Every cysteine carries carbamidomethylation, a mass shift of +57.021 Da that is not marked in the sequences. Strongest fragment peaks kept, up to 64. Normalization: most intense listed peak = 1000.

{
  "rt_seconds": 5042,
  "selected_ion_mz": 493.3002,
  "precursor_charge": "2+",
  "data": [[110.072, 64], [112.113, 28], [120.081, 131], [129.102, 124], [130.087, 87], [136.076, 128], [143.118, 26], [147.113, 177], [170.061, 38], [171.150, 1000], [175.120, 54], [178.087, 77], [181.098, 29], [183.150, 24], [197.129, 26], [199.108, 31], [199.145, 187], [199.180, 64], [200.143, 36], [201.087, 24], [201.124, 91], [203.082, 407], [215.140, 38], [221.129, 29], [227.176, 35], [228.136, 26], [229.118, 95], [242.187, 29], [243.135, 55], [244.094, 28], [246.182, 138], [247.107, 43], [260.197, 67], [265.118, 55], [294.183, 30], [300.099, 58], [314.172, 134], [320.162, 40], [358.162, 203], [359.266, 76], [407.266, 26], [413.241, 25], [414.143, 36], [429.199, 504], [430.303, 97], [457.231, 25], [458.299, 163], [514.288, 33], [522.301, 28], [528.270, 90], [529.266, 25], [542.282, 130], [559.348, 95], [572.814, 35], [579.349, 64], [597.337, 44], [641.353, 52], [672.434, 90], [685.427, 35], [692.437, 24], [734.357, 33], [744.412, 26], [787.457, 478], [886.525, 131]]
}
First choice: VVDIEAIVK, confident
Modifications: none; Formula: C45H80N10O14; Calculated monoisotopic mass: 984.5855 Da; Precursor error: +0.3 ppm; Source protein: cystathionine gamma-lyase (692801, Q2F6B7); Position in protein: 161-169; Organism: Bombyx mori; Observed mass: 984.586 Da; Residues whose order the peaks leave open: none
Annotation:
y1	147.11
y2	246.18
y3	359.27
y4	430.30
y5	559.35
y6	672.43
y7	787.46
y8	886.53
b2	199.15
b3	314.17
y1-H2O	129.10
y1-NH3	130.09
a2	171.15
internal EA	201.09
internal DI-CO	201.12
internal IE-CO	215.14
internal DI	229.12
internal IE	243.14
internal DIE	358.16
internal EAIV	413.24
internal DIEA	429.20
internal VDIE	457.23

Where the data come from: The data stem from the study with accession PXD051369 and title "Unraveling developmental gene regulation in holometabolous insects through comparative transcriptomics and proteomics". This one is from Bombyx mori. Experimental condition: material: whole animal; time: pupa, day 3 post-pupation; stage: pupa. Digestion protease: trypsin. Mass spectrometer: Orbitrap Exploris 480. Fragmentation method: HCD.